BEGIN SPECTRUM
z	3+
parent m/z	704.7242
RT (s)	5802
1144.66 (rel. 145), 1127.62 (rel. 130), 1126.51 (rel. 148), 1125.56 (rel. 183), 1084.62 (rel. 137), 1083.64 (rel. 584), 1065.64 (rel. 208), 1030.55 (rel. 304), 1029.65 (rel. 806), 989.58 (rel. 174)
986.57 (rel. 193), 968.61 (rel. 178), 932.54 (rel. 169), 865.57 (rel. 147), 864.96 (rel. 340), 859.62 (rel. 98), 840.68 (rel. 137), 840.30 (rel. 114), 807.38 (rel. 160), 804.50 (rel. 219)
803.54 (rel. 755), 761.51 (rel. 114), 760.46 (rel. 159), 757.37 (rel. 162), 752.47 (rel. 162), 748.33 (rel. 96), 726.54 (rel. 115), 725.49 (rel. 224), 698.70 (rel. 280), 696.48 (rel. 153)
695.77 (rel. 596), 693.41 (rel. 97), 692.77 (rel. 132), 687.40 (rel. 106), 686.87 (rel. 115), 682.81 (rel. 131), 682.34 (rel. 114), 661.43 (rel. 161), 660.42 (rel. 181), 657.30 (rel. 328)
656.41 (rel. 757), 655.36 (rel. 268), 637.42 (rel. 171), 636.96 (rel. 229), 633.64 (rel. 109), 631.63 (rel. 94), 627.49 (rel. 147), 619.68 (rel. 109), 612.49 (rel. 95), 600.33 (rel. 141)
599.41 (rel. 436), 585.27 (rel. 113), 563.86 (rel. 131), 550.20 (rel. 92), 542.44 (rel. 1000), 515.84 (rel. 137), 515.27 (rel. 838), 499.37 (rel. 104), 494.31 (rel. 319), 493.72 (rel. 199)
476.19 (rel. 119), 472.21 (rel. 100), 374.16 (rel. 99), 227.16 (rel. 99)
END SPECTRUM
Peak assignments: {"b(5)": 499.37, "y(9)^2": 515.27, "b(10)^2": 542.44, "y(5)": 599.41, "y(5) iso1": 600.33, "b(6)": 612.49, "y(11)^2": 636.96, "b(12)^2": 655.36, "y(6)": 656.41, "y(6) iso1": 657.30, "b(7)": 725.49, "b(7) iso1": 726.54, "b(14)^2": 757.37, "y(7)": 803.54, "y(7) iso1": 804.50, "y(14)^2": 807.38, "y(15)^2": 864.96, "y(8)": 932.54, "b(9)": 968.61, "y(9)": 1029.65, "y(9) iso1": 1030.55, "b(10)-18": 1065.64, "b(10)": 1083.64, "b(10) iso1": 1084.62, "y(10)": 1144.66}
First choice: AALKDLIDKDPEFGPTLLR
Certainty: 99%
Close rivals: none found
Modified residues: none | Chemical formula: C96H158N24O29 | Mass error: -5.6 ppm | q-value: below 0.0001 | Source protein: Cytochrome c peroxidase, mitochondrial (AB1Y20_011687, A0AB34IJ87) | Position in protein: 57-75 | Species: Prymnesium parvum | Precursor neutral mass: 2111.151 Da | Order taken from the database: A1-K4, P15-R19

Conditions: Organism of origin: Prymnesium parvum. Sample details: strain: 12B1; material: lyophilized cell pellet; extract: tryptic peptides (urea/SDS lysate). Enzyme used for proteolysis: trypsin. The measurements used Orbitrap Fusion as the mass spectrometer and CID for fragmentation. MS2 resolution: low (0.5 m/z tolerance).